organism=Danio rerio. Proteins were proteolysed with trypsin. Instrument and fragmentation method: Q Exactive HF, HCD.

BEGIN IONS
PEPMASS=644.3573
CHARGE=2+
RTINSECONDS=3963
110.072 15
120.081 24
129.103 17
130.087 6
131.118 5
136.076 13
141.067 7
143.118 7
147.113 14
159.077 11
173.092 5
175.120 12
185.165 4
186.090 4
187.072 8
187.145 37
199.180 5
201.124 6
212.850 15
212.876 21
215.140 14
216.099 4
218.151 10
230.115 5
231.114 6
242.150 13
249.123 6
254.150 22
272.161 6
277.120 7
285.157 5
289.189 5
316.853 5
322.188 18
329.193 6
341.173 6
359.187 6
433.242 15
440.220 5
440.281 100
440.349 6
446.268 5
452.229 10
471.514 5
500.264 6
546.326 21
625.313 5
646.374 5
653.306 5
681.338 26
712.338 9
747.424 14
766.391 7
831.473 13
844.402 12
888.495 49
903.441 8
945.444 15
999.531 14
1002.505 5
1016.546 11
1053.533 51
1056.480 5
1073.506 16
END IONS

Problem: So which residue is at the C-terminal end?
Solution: Residue: lysine (K).

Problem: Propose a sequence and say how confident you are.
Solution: GTLQGWVLSQAK
Estimated confidence: 0.99

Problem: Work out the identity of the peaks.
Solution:
- 147.113: y(1)
- 218.151: y(2)
- 433.242: y(4)
- 546.326: y(5)
- 831.473: y(7)
- 888.495: y(8)
- 1016.546: y(9)
- 159.077: b(2)
- 272.161: b(3)
- 129.103: y(1)-H2O
- 130.087: y(1)-NH3
- 201.124: y(2)-NH3
- 999.531: y(9)-NH3
- 500.264: y(9)-NH3²⁺
- 141.067: b(2)-H2O
- 254.150: b(3)-H2O
- 440.220: b(5)-NH3
- 625.313: b(6)-H2O
- 1053.533: b(10)-NH3

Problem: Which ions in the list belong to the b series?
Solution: b2 and b3.

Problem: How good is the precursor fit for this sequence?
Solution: Using the theoretical m/z of 644.3564, one obtains an error of +1.4 ppm.

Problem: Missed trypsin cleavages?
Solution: No, none.

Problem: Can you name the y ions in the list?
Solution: y1, y2, y4, y5, y7, y8 and y9.